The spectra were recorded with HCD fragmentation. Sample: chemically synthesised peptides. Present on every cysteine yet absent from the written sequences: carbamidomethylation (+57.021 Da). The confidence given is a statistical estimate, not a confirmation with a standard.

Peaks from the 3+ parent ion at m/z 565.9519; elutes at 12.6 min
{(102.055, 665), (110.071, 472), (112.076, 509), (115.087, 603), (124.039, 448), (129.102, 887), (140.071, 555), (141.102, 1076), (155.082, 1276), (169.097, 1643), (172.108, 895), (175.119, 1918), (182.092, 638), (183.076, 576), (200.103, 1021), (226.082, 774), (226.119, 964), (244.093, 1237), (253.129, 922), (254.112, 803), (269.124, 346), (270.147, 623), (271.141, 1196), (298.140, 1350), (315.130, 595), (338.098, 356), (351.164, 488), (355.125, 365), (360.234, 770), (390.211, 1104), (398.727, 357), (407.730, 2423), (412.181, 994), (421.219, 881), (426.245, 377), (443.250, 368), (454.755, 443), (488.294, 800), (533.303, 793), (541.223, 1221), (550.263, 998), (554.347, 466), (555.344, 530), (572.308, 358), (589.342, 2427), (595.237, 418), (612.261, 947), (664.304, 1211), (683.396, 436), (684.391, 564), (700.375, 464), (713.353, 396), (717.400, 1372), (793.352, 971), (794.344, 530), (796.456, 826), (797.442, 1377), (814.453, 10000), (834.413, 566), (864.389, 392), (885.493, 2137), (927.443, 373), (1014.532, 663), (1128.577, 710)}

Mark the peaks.
175.119 = y1, 360.234 = y3, 488.294 = y4, 589.342 = y5, 717.400 = y6, 814.453 = y7, 407.730 = y7^2, 885.493 = y8, 443.250 = y8^2, 1014.532 = y9, 1128.577 = y10, 713.353 = y13^2, 200.103 = b2, 271.141 = b3, 700.375 = y6-17, 398.727 = y7-18^2, 182.092 = b2-18, 183.076 = b2-17, 253.129 = b3-18, 254.112 = b3-17, 351.164 = b4-17, 421.219 = b5-18, 550.263 = b6-18, 664.304 = b7-18, 793.352 = b8-18, 864.389 = b9-18, 172.108 = a2, 141.102 = int AP-28, 169.097 = int AP, 226.082 = int EN-18, 226.119 = int PQ, 244.093 = int EN, 298.140 = int PAE, 315.130 = int AEN, 412.181 = int PAEN, 541.223 = int PAENE, 612.261 = int PAENEA, 102.055 = Imm-E

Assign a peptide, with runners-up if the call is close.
{"QAAPAENEAPQTQGKR": 0.99}

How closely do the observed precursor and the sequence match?
We calculate m/z 565.9518, so the error is +0.2 ppm.